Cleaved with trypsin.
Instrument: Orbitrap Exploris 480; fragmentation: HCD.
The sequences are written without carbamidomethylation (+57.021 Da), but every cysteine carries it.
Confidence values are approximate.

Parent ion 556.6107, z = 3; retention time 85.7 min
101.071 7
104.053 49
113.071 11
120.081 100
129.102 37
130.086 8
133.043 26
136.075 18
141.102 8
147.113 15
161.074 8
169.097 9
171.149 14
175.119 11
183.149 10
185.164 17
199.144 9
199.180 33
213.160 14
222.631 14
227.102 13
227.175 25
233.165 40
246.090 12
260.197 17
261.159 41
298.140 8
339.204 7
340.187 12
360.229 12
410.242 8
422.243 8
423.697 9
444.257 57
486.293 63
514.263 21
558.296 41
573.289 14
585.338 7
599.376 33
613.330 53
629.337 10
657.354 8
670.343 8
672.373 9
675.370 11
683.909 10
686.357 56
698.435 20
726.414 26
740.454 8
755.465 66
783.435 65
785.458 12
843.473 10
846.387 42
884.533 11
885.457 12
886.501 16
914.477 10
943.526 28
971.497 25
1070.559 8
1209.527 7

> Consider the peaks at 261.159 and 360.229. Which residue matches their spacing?
Difference 99.070, in line with valine (V) (residue mass 99.068).

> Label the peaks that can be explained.
175.119 -> y1 +R, 444.257 -> y4 +PAT, 222.631 -> y4(2+), 558.296 -> y5 +N, 629.337 -> y6 +A, 686.357 -> y7 +G, 846.387 -> y8 +C, 423.697 -> y8(2+), 1209.527 -> y11 +DTF, 261.159 -> b2 +LF, 360.229 -> b3 +V, 675.370 -> b6 +VDT, 657.354 -> b6-18, 233.165 -> a2, 120.081 -> Imm-F, 133.043 -> Imm-C(cam)

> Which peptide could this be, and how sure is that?
LFVVDTFCGANPATR
Assignment confidence: almost certain, 99%
Probably co-isolated: LRDEVIGMGVLPEIK (3+), giving 147.113 -> y1, 260.197 -> y2, 486.293 -> y4, 514.263 -> b4, 599.376 -> y5, 613.330 -> b5, 726.414 -> b6, 755.465 -> y7, 783.435 -> b7, 886.501 -> y8, 914.477 -> b8, 943.526 -> y9, 971.497 -> b9, 1070.559 -> b10